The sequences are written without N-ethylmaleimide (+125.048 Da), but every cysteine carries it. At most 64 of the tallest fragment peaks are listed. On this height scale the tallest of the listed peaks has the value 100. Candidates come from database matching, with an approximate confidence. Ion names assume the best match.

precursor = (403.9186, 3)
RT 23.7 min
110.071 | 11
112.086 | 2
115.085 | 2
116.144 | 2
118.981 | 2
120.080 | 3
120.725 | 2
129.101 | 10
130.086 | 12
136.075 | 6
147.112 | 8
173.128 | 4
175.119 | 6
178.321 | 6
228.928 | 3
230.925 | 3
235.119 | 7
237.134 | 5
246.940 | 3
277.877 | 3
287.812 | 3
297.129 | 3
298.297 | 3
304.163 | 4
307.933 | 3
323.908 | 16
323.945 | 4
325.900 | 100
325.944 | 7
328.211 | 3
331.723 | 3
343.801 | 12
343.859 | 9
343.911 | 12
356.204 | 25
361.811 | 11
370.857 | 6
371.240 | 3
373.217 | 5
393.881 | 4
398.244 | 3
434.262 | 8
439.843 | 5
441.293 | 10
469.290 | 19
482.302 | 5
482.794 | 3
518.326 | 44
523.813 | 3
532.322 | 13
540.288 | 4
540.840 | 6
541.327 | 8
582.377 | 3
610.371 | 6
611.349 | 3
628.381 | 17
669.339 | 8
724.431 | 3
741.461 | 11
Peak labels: y9-H2O²⁺ (518.326), b3 (356.204), b4 (469.290), y5 (628.381), b9²⁺ (532.322), y1-NH3 (130.086), y6 (741.461), a4 (441.293), y1-H2O (129.101), b7²⁺ (434.262), y1 (147.112), y5-H2O (610.371), y4-NH3 (482.302), b9-NH3²⁺ (523.813), y6²⁺ (371.240), y5-NH3 (611.349), y6-NH3 (724.431), precursor-NH3³⁺ (398.244), a3 (328.211), b5 (582.377), b8²⁺ (482.794), imm. R-NH3 (112.086)
Call: RAQLLERPVK
Estimated confidence: 0.99
PTMs: none | Mass error: -1.1 ppm | Intensity explained: 42% | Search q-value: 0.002 | Residues whose order the peaks leave open: R1-Q3, E6-R7

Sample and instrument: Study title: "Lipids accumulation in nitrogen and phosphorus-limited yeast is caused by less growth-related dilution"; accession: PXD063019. The study's record names Yarrowia lipolytica and Rhodotorula toruloides. Conditions of this sample: strain: IFO0880; material: cells; method: label-free data-dependent acquisition, Orbitrap Fusion Lumos. Digestion protease: trypsin. The technique used to fragment the peptides was HCD.